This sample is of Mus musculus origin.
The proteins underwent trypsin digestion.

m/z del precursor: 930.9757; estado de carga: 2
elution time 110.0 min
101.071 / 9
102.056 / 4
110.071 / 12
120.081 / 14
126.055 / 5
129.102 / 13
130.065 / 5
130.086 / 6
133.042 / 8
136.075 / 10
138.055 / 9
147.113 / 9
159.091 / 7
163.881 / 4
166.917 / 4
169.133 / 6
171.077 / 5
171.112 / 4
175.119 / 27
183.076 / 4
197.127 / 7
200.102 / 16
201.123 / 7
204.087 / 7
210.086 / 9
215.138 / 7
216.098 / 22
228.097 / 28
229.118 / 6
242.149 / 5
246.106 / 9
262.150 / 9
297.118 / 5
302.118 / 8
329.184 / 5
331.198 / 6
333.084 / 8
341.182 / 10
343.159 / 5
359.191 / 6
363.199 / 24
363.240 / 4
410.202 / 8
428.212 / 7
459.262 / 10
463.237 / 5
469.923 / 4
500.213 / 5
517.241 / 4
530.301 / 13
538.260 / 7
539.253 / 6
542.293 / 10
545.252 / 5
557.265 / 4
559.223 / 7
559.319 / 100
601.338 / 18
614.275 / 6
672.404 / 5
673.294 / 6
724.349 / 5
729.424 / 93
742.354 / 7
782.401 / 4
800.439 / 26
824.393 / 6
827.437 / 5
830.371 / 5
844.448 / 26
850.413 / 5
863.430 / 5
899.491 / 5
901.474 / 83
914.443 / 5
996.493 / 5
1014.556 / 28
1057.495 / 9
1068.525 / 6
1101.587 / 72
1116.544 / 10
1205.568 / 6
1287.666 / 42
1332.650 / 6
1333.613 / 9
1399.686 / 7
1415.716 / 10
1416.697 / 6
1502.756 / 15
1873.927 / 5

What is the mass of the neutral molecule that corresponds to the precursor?
1859.937 Da = 2 × (m/z − 1.00728).

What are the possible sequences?
GSTLSQWSLGN[+0.9840]GIPVTSR, very high

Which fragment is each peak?
175.119: y1, 262.150: y2, 363.199: y3, 559.319: y5, 672.404: y6, 729.424: y7, 844.448: y8, 901.474: y9, 1014.556: y10, 1101.587: y11, 1287.666: y12, 1415.716: y13, 1502.756: y14, 246.106: b3, 359.191: b4, 1399.686: b14, 542.293: y5-NH3, 228.097: b3-H2O, 341.182: b4-H2O, 428.212: b5-H2O, 742.354: b7-H2O, 830.371: b8-NH3, 331.198: a4, 169.133: internal PV-CO, 171.112: internal LG, 197.127: internal PV, 201.123: internal LS, 215.138: internal TL, 216.098: internal SQ, 329.184: internal LSQ, 343.159: internal LGN[+0.9840]G, 101.071: Imm-Q, 159.091: Imm-W